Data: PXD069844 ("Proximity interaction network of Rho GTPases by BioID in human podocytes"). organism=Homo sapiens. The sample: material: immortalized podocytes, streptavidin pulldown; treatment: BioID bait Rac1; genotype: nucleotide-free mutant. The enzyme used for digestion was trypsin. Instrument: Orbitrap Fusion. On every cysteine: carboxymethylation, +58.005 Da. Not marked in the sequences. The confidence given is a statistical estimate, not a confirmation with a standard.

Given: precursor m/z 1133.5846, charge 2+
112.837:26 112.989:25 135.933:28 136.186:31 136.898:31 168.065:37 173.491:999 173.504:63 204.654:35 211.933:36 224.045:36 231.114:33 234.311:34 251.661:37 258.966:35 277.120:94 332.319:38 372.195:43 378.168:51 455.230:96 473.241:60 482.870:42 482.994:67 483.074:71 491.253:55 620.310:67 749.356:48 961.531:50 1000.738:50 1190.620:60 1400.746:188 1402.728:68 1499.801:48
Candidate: EFLTFEVPLNDSGSAGLGVSVK
Estimated confidence: 0.90
Formula: C102H160N24O34
Organism: Homo sapiens
Peak annotations: b2 = 277.120 | b3-H2O = 372.195 | int. TFE = 378.168 | b4-H2O = 473.241 | b4 = 491.253 | b5-H2O = 620.310 | b6-H2O = 749.356 | y11 = 961.531 | b10 = 1190.620 | y15 = 1400.746 | y16 = 1499.801